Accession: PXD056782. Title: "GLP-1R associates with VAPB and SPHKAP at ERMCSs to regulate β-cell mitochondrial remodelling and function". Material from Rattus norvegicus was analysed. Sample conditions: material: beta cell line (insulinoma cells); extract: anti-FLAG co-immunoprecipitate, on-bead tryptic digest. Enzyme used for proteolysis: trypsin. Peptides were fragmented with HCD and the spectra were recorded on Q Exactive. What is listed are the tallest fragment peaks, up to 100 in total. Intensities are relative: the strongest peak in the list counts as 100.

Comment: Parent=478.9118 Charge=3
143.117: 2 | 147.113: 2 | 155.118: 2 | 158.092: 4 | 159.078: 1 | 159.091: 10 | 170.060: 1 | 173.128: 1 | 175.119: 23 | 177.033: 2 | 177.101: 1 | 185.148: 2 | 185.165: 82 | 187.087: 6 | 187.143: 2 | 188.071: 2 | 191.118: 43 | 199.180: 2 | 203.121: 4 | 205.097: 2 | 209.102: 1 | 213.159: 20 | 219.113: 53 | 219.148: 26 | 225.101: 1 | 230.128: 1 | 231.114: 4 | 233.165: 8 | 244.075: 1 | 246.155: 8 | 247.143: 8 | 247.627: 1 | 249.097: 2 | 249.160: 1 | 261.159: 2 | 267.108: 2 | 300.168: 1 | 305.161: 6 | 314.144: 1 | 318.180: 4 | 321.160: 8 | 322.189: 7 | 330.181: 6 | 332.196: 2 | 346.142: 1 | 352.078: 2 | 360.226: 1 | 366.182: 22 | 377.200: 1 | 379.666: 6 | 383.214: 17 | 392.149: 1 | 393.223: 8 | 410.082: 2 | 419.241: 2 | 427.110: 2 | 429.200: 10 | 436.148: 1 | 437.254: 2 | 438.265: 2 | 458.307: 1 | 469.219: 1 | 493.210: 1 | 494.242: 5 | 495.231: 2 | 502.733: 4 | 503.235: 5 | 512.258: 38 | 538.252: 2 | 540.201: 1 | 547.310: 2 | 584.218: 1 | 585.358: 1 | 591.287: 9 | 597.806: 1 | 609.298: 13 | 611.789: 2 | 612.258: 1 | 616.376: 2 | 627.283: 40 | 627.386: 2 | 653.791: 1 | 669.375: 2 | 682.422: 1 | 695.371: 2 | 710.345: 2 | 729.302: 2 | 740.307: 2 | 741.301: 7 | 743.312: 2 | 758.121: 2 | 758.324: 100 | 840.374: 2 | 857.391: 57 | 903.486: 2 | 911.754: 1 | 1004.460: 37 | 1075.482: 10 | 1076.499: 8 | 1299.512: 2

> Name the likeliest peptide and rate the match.
VIFAFVMDEHAR 0.99

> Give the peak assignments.
158.092 -> y1-NH3 | 175.119 -> y1 | 185.165 -> a2 | 191.118 -> FA-CO internal | 203.121 -> VM-CO internal | 209.102 -> HA internal | 213.159 -> b2 | 219.113 -> FA internal | 219.148 -> FV-CO internal | 231.114 -> VM internal | 233.165 -> IF-CO internal | 246.155 -> y2 | 247.143 -> FV internal | 247.627 -> y4-H2O²⁺ | 249.097 -> EH-H2O internal | 261.159 -> IF internal | 267.108 -> EH internal | 314.144 -> y5²⁺ | 318.180 -> AFV internal | 332.196 -> IFA internal | 346.142 -> VMD internal | 360.226 -> b3 | 366.182 -> FAF internal | 379.666 -> y6²⁺ | 383.214 -> y3 | 429.200 -> y7²⁺ | 493.210 -> FVMD internal | 494.242 -> y4-H2O | 495.231 -> y4-NH3 | 502.733 -> y8²⁺ | 503.235 -> y8²⁺+i | 512.258 -> y4 | 538.252 -> y9²⁺ | 611.789 -> y10²⁺ | 627.283 -> y5 | 740.307 -> y6-H2O | 741.301 -> y6-NH3 | 758.324 -> y6 | 857.391 -> y7 | 1004.460 -> y8

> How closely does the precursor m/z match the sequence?
The theoretical m/z is 478.9115, which gives an error of +0.7 ppm.

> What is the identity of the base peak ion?
At m/z 758.324 the ion is y6, which denotes the last 6 residues (MDEHAR), charge 1+.

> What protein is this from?
Glucagon-like peptide 1 receptor (Glp1r, P32301), residues 365 to 376; it is shared, with other genes numbering 1.

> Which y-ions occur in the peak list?
y1, y2, y3, y4, y5, y6, y7, y8, y9 and y10.